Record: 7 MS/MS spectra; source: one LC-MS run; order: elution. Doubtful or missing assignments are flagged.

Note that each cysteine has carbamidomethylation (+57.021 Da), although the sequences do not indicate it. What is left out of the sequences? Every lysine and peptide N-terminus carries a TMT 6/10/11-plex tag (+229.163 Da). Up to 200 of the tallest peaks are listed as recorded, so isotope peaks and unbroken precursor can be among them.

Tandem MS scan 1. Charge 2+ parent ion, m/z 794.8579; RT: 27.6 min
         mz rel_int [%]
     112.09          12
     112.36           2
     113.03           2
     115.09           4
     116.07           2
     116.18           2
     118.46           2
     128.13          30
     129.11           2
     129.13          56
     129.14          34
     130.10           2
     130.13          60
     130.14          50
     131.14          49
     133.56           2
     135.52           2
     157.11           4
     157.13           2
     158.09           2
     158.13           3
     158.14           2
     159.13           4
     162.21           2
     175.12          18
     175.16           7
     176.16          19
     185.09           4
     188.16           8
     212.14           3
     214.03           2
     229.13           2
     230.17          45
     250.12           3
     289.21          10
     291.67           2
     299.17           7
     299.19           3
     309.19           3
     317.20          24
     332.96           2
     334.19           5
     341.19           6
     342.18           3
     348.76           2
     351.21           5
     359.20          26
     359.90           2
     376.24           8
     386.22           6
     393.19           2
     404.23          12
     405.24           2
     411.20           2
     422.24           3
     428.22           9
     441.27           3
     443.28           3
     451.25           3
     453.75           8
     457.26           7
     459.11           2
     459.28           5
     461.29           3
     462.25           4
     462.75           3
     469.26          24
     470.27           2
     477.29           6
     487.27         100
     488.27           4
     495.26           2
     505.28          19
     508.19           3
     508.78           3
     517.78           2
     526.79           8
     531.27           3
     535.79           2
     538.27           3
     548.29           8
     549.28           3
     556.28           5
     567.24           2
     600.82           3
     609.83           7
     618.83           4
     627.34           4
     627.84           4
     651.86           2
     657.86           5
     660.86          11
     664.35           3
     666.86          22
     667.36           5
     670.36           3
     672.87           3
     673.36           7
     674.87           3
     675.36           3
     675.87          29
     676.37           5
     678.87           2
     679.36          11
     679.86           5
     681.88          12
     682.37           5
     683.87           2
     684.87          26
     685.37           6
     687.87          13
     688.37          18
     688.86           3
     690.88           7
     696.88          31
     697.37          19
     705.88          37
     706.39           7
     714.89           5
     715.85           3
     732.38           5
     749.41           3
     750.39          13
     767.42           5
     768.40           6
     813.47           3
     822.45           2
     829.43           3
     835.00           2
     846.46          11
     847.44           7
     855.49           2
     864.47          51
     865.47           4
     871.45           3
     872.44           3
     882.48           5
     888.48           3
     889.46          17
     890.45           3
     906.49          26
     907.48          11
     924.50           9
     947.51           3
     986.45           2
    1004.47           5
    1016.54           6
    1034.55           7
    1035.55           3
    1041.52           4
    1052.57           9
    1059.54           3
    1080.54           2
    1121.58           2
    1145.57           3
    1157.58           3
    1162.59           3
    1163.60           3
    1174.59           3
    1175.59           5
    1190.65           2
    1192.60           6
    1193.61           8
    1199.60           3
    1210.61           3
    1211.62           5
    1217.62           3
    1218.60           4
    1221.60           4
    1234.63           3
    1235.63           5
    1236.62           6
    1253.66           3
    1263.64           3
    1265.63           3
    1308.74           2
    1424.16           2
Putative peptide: SST[Phospho]PPRQSPS[Phospho]R (98%)
Chemical formula: C56[13C]4H104N19[15N]O26P2
Explained intensity: 41%
Peak labels:
ion	m/z
immonium R-NH3	112.09
reporter	128.13
immonium R	129.11
reporter	129.13
reporter	129.14
reporter	130.13
reporter	130.14
reporter	131.14
y1-H2O	157.11
y1-NH3	158.09
y1	175.12
tag ion	230.17
a1	289.21
b1	317.20
y3-H3PO4	341.19
int(PPR)	351.21
a2	376.24
b2-H2O	386.22
b2	404.23
b2 isotope	405.24
y4-H3PO4	428.22
y8-H3PO4++	453.75
b3-H3PO4	487.27
b3-H3PO4 isotope	488.27
y4-H2O	508.19
b8-H3PO4++	526.79
y5-H3PO4	556.28
b3-H2O	567.24
y8-H3PO4	906.49
y8-H2O	986.45
y8	1004.47
b8-H3PO4	1052.57

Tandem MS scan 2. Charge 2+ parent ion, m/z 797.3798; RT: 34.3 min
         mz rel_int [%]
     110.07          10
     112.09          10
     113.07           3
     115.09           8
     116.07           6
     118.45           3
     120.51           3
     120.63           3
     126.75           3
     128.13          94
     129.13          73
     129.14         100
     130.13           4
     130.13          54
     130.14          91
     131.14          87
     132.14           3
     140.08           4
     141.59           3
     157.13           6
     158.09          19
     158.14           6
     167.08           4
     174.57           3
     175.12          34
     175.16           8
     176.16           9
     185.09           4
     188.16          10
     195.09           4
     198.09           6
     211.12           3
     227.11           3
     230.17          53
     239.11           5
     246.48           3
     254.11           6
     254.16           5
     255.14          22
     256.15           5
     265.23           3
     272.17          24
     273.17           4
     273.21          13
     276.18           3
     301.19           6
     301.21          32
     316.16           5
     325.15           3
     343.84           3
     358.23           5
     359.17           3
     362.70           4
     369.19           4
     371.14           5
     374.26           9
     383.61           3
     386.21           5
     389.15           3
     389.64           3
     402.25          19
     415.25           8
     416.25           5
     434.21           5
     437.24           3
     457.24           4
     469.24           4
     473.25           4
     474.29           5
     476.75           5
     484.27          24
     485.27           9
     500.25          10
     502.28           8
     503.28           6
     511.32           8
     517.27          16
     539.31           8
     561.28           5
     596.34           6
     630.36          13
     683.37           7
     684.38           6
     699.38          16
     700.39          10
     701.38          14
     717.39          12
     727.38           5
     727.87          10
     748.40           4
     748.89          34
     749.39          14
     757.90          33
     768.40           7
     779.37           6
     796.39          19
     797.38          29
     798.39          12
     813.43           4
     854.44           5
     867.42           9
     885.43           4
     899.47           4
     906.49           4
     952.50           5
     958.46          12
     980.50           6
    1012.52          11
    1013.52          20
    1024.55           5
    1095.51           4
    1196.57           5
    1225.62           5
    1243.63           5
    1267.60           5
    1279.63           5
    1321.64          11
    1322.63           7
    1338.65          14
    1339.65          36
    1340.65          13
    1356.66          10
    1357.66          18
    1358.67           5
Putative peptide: ATHGSNS[Phospho]LPSSAR (85%) / ATHGS[Phospho]NSLPSSAR (10%)
The peaks do not settle the modification site.
Chemical formula: C59[13C]4H106N20[15N]O25P
Explained intensity: 53%
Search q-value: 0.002
Peak labels for the first candidate:
ion	m/z
immonium H	110.07
immonium R-NH3	112.09
reporter	128.13
reporter	129.13
reporter	129.14
reporter	130.13
reporter	130.13
reporter	130.14
reporter	131.14
reporter isotope	132.14
y1-NH3	158.09
y1	175.12
tag ion	230.17
a1	273.21
b1	301.21
y3-NH3	316.16
a2	374.26
b2	402.25
y5-NH3	500.25
a3	511.32
y5	517.27
b3	539.31
b4	596.34
y6	630.36
b5	683.37
y7-H3PO4	699.38
parent-H3PO4++	748.40
parent++	797.38
y8-H3PO4	813.43

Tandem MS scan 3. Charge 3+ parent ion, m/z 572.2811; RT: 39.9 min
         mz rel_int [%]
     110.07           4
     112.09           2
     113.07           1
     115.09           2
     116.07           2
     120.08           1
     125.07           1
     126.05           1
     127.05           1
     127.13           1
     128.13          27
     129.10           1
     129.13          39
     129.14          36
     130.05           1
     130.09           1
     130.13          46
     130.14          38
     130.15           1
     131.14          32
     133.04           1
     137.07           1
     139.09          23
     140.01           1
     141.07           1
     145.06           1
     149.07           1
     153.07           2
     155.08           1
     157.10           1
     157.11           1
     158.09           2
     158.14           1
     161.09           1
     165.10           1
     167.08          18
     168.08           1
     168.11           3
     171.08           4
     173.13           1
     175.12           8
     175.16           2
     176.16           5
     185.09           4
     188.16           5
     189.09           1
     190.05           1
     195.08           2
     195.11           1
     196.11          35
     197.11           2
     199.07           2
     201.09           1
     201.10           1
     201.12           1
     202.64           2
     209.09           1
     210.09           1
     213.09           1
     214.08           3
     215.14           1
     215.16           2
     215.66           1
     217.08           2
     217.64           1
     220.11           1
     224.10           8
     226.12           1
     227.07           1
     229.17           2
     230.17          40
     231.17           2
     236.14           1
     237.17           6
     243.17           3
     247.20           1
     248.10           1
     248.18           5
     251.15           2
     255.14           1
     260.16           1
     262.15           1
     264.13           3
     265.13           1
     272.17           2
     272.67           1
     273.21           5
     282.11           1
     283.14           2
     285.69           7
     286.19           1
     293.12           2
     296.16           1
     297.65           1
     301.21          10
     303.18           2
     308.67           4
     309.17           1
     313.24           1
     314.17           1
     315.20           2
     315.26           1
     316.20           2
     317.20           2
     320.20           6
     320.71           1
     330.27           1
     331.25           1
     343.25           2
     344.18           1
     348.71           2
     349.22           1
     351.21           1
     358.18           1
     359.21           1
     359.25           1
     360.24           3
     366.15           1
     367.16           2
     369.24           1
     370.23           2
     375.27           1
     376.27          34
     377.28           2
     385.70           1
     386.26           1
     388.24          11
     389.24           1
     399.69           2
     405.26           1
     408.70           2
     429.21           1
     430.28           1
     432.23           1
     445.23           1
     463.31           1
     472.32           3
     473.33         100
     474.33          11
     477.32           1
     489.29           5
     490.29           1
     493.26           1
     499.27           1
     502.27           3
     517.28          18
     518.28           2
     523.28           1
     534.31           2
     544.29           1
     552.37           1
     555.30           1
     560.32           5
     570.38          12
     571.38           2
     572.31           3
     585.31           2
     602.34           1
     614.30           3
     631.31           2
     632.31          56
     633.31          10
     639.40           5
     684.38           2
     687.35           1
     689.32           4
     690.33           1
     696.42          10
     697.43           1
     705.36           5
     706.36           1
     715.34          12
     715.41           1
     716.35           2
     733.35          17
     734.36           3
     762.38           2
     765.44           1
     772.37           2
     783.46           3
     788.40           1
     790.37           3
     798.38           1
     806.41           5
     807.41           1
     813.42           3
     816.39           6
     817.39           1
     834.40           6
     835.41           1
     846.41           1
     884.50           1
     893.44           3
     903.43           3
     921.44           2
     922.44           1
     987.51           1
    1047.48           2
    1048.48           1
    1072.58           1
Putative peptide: ASEDTTSGS[Phospho]PPK (99%)
Chemical formula: C63[13C]8H118N15[15N]2O29P
Explained intensity: 70%
Peak labels:
ion	m/z
int(SG-H2O)	127.05
reporter	127.13
reporter	128.13
reporter	129.13
reporter	129.14
reporter	130.13
reporter	130.14
reporter	130.15
reporter	131.14
int(SG)	145.06
int(TS-CO)	161.09
int(TS-H2O)	171.08
int(TS)	189.09
int(PP)	195.11
int(SE-H2O)	199.07
int(SE)	217.08
tag ion	230.17
tag ion isotope	231.17
y2++	237.17
a1	273.21
y3++	285.69
y3++ isotope	286.19
b1	301.21
y4-H3PO4++	320.20
y4-H3PO4++ isotope	320.71
y5-H3PO4++	348.71
y5-H3PO4++ isotope	349.22
y1-NH3	359.25
a2	360.24
b2-H2O	370.23
y1	376.27
y1 isotope	377.28
b2	388.24
b2 isotope	389.24
y2	473.33
y2 isotope	474.33
a3	489.29
a3 isotope	490.29
b3-H2O	499.27
b3	517.28
b3 isotope	518.28
y3-H2O	552.37
y3	570.38
y3 isotope	571.38
b4-H2O	614.30
b4	632.31
b4 isotope	633.31
y4-H3PO4	639.40
y5-H3PO4	696.42
y5-H3PO4 isotope	697.43
a5	705.36
a5 isotope	706.36
b5-H2O	715.34
b5-H2O isotope	716.35
b5	733.35
b5 isotope	734.36
y6-H3PO4	783.46
a6	806.41
a6 isotope	807.41
b6-H2O	816.39
b6-H2O isotope	817.39
b6	834.40
b6 isotope	835.41
y7-H3PO4	884.50
a7	893.44
b7-H2O	903.43
b7	921.44
b7 isotope	922.44
b9-H3PO4	1047.48
b9-H3PO4 isotope	1048.48

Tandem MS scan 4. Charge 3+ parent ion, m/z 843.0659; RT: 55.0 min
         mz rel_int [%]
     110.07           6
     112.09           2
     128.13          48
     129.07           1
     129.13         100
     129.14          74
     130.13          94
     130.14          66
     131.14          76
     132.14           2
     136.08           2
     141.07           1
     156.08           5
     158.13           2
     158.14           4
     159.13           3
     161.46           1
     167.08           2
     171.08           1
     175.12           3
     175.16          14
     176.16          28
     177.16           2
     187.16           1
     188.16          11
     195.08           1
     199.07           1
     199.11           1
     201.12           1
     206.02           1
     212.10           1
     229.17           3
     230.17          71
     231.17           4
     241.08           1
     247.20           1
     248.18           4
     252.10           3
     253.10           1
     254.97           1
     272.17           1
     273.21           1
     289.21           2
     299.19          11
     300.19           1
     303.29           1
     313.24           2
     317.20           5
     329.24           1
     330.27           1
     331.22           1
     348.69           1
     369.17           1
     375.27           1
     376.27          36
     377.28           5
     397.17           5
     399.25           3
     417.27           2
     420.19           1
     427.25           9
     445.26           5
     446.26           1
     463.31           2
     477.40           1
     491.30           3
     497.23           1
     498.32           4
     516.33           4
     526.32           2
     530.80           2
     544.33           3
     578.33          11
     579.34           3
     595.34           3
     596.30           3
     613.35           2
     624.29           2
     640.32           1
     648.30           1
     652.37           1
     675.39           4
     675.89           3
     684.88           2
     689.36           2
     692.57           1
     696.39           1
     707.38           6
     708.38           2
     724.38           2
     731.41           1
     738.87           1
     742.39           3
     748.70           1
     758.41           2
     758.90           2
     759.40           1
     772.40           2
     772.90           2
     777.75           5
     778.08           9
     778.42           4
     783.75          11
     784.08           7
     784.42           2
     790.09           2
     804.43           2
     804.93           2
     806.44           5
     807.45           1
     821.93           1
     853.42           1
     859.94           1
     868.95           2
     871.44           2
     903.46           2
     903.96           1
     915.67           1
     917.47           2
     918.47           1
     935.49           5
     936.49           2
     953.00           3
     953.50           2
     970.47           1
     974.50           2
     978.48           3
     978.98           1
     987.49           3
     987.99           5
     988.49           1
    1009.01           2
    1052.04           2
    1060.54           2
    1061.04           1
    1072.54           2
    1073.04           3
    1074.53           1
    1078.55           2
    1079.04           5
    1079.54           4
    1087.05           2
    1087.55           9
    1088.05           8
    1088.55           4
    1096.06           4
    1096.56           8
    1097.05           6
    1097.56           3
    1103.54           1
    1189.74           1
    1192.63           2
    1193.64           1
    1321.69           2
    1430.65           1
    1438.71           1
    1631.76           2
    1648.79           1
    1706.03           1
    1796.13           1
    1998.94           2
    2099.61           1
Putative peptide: S[Phospho]QVS[Phospho]EEEGKEVESDK (99%)
Chemical formula: C91[13C]12H172N21[15N]3O44P2
Explained intensity: 66%
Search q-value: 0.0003
Peak labels:
ion	m/z
reporter	128.13
reporter	129.13
reporter	129.14
reporter	130.13
reporter	130.14
reporter	131.14
reporter isotope	132.14
tag ion	230.17
tag ion isotope	231.17
a1	369.17
y1	376.27
y1 isotope	377.28
b1	397.17
b2-H3PO4	427.25
y2	491.30
a2	497.23
b3-H3PO4	526.32
int(EGK)	544.33
y3	578.33
y3 isotope	579.34
a3	596.30
b3	624.29
y8++	675.39
y8++ isotope	675.89
y4-H2O	689.36
y4	707.38
y4 isotope	708.38
y10++	804.43
y10++ isotope	804.93
y5	806.44
y5 isotope	807.45
y11-H2O++	859.94
y11++	868.95
y12-H3PO4++	903.46
y12-H3PO4++ isotope	903.96
y6-H2O	917.47
y6-H2O isotope	918.47
y6	935.49
y6 isotope	936.49
y13-H3PO4++	953.00
y13-H3PO4++ isotope	953.50

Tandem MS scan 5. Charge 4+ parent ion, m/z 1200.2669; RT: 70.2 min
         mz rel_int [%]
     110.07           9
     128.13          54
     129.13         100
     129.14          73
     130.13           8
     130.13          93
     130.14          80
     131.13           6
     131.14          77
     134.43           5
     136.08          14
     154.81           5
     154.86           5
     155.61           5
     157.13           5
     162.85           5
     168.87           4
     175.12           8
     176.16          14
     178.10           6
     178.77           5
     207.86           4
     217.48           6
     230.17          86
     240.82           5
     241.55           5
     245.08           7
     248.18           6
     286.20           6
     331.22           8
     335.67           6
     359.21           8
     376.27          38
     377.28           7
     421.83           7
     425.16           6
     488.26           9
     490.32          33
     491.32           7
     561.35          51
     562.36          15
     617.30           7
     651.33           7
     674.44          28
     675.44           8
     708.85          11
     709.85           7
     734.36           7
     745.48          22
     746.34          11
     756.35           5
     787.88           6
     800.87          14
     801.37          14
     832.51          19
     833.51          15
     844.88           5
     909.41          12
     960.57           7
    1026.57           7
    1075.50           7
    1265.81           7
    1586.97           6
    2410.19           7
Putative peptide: EEEEKES[Phospho]DSDS[Phospho]EGPIQYRDEEDEDESYQSALANK (25%) / EEEEKES[Phospho]DSDSEGPIQYRDEEDEDES[Phospho]YQSALANK (20%) / EEEEKES[Phospho]DS[Phospho]DSEGPIQYRDEEDEDESYQSALANK (20%) / EEEEKES[Phospho]DSDSEGPIQYRDEEDEDESY[Phospho]QSALANK (15%)
The peaks do not settle the modification site.
Peak labels for the first candidate:
ion	m/z
reporter	128.13
reporter	129.13
reporter	129.14
reporter	130.13
reporter	130.13
reporter	130.14
reporter	131.13
reporter	131.14
immonium Y	136.08
tag ion	230.17
int(DE)	245.08
a1	331.22
b1	359.21
y1	376.27
y1 isotope	377.28
b2	488.26
y2	490.32
y2 isotope	491.32
y3	561.35
y3 isotope	562.36
b3	617.30
b7-H3PO4++	651.33
y4	674.44
y4 isotope	675.44
b8-H3PO4++	708.85
y5	745.48
b4	746.34
y6	832.51
y6 isotope	833.51
y7	960.57

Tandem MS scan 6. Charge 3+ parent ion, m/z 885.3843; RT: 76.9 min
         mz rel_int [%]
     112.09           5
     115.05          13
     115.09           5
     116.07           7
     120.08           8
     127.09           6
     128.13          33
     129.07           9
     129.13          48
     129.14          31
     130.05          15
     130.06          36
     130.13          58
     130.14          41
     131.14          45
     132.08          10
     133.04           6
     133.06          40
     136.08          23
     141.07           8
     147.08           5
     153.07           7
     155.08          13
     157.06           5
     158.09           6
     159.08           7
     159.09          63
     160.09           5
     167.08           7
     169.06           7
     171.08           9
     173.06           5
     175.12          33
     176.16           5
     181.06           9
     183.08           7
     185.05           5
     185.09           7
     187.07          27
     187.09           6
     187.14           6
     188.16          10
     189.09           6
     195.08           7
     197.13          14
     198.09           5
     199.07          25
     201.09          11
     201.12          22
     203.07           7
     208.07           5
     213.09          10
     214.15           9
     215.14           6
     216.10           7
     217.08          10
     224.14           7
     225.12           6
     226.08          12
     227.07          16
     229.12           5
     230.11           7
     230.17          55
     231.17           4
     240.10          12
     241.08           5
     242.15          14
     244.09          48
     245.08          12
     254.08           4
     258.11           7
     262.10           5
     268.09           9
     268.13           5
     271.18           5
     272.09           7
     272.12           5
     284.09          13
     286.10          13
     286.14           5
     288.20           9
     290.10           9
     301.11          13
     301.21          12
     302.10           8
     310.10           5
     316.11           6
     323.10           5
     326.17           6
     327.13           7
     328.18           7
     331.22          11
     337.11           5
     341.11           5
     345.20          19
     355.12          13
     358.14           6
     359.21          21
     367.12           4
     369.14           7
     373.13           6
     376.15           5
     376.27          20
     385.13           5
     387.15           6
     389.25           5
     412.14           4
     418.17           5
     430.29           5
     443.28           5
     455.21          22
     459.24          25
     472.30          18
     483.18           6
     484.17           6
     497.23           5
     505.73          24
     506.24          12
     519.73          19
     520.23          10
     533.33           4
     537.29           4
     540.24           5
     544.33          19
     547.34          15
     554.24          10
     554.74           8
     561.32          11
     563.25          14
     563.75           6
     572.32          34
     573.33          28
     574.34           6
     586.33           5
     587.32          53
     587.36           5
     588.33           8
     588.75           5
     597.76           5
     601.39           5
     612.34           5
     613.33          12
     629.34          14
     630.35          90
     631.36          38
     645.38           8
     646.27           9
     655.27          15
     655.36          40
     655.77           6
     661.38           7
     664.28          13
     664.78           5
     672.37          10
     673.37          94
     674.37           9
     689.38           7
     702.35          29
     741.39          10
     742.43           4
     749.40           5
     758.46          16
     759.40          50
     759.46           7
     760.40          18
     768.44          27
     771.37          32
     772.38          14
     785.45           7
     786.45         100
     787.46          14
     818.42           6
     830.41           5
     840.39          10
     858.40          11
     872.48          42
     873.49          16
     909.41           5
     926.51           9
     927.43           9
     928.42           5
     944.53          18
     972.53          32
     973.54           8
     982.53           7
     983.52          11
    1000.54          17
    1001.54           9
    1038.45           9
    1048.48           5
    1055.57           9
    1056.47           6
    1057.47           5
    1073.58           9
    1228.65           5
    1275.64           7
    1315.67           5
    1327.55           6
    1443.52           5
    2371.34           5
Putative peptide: ELDDS[Phospho]SS[Phospho]ESSDLQLEGPSTLR (25%) / ELDDS[Phospho]SSES[Phospho]SDLQLEGPSTLR (15%) / ELDDS[Phospho]SSESS[Phospho]DLQLEGPSTLR (15%) / ELDDSS[Phospho]S[Phospho]ESSDLQLEGPSTLR (10%)
The peaks do not settle the modification site.
Peak labels for the first candidate:
ion	m/z
immonium R-NH3	112.09
reporter	128.13
reporter	129.13
reporter	129.14
reporter	130.13
reporter	130.14
reporter	131.14
y1-NH3	158.09
y1	175.12
tag ion	230.17
tag ion isotope	231.17
int(PST-H2O)	268.13
y2-NH3	271.18
int(SSD-H2O)	272.09
int(PST)	286.14
y2	288.20
int(SSD)	290.10
a1	331.22
b1	359.21
y3	389.25
b2	472.30
y5	573.33
y5 isotope	574.34
b3	587.32
b3 isotope	588.33
y6-H2O	612.34
y6-NH3	613.33
y6	630.35
y6 isotope	631.36
b4	702.35
y7-H2O	741.39
y7	759.40
y7 isotope	760.40
b5-H3PO4	771.37
b5-H3PO4 isotope	772.38
b6-H3PO4	858.40
y8	872.48
y8 isotope	873.49
y9-H2O	982.53
y9-NH3	983.52
y9	1000.54
y9 isotope	1001.54
y11	1228.65
y12	1315.67
b11-H3PO4	1443.52

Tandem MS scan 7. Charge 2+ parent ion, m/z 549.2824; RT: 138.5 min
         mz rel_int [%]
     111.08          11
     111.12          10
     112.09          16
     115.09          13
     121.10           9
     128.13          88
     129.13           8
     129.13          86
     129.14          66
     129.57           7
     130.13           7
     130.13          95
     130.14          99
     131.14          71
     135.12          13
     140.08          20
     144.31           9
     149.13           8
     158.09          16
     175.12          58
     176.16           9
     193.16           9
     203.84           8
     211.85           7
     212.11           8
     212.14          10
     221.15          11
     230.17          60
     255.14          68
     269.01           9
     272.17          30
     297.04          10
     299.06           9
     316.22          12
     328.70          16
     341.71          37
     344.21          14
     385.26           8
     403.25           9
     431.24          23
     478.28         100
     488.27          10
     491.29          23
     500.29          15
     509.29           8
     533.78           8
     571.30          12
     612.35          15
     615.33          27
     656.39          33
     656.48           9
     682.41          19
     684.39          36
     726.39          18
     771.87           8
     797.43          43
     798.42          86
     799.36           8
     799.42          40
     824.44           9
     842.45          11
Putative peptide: NSTT[Phospho]LPR (50%) / NST[Phospho]TLPR (45%)
The peaks do not settle the modification site.
Peak labels for the first candidate:
ion	m/z
immonium R-NH3	112.09
reporter	128.13
reporter	129.13
reporter	129.13
reporter	129.14
reporter	130.13
reporter	130.13
reporter	130.14
reporter	131.14
y1-NH3	158.09
y1	175.12
tag ion	230.17
y2-NH3	255.14
y2	272.17
a1	316.22
b1	344.21
y3	385.26
a2	403.25
b2	431.24
parent-H3PO4++	500.29
b4-H3PO4	615.33

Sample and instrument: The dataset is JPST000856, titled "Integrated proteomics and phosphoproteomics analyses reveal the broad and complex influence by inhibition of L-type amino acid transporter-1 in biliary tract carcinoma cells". Species of origin: Homo sapiens. The protease used was trypsin. MS used: Q Exactive.